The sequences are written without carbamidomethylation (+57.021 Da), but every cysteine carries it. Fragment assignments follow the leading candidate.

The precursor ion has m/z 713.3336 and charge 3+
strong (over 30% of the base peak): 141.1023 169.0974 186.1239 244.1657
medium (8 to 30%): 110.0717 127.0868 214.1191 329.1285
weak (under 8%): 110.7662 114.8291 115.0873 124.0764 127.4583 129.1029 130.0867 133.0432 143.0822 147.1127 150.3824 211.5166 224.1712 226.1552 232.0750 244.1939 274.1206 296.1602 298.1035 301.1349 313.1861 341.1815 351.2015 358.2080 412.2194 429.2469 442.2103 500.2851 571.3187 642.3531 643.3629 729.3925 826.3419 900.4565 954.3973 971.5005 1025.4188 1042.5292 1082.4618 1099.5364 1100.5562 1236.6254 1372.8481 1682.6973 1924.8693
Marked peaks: y1+ +K at 147.1127; y2+ +P at 244.1657; y3+ +N at 358.2080; y4+ +A at 429.2469; y5+ +A at 500.2851; y6+ +A at 571.3187; y7+ +A at 642.3531; y8+ +S at 729.3925; y10+ +GN at 900.4565; y11+ +A at 971.5005; y12+ +A at 1042.5292; y13+ +G at 1099.5364; y14+ +H at 1236.6254; y20+ at 1924.8693; b2+ +NV at 214.1191; y1-H2O+ at 129.1029; y1-NH3+ at 130.0867; y2-H2O+ at 226.1552; y3-NH3+ at 341.1815; y4-NH3+ at 412.2194; y10-NH3++ at 442.2103; a2+ at 186.1239; int(AA-CO) at 115.0873; int(PA-CO) at 141.1023; int(AA) at 143.0822; int(PA) at 169.0974; int(AC) at 232.0750; int(CL) at 274.1206; int(PAC) at 329.1285; immonium H at 110.0717; immonium C(cam) at 133.0432
Proposed peptide: NVPACLSCHGAAGNSAAAANPK
Posterior probability: 99%
Mods: only the fixed ones
Theoretical neutral mass: 2136.9793 Da
Share of listed intensity explained: 86%
Bond coverage: 14 of 21
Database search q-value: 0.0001
From protein: C-type cytochrome (H16_A3451, Q0K652)

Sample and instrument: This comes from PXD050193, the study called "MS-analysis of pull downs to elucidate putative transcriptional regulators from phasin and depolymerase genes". Sample organism: Cupriavidus necator H16. Sample details: strain: Re2058/pCB113 (derived from H16); material: promoter pull-down eluate from crude protein extract; medium: mineral salts medium with canola oil and urea; treatment: promoter DNA pull-down. Enzymatic digestion was performed using trypsin. The spectra were recorded on Q Exactive HF. Fragment peaks have been charge-reduced to 1+ wherever their charge could be determined.